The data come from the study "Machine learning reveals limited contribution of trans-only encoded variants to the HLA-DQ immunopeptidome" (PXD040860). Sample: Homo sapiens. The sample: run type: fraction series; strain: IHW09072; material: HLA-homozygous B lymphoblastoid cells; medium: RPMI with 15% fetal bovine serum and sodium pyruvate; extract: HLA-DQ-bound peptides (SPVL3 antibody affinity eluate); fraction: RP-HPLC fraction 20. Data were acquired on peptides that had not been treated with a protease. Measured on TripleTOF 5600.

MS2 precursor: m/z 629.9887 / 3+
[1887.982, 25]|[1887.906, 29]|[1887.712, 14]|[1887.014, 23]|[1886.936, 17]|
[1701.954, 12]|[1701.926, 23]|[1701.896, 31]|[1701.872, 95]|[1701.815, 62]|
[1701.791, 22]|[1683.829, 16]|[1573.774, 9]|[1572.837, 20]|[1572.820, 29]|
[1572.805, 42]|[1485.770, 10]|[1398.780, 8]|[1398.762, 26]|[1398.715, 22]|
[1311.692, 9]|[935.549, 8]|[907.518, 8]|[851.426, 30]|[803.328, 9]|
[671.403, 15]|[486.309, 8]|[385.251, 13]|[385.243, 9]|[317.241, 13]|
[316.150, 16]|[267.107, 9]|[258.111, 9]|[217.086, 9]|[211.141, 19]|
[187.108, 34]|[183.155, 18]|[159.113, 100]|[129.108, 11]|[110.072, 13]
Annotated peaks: 385.243 [y4], 486.309 [y5], 671.403 [y7], 907.518 [y9], 1311.692 [y13], 1398.715 [y14], 1485.770 [y15], 1572.805 [y16], 1701.872 [y17], 851.426 [y17 2+], 187.108 [b2], 316.150 [b3], 1683.829 [y17-H2O], 159.113 [a2], 211.141 [int(PI)], 217.086 [int(ES)], 258.111 [int(GEA)], 110.072 [immonium H]
Peptide: SVESSSGEAFHVGKTPIVG
P(correct): 99%
PTMs: none
Formula: C82H130N22O29
Bonds covered: 9 of 18
Protein: Alpha-2-HS-glycoprotein (AHSG, P12763)
Position in protein: 320-338
Order not shown by the fragments: S1-V2, G7-F10, H11-V12, G13-K14, P16-G19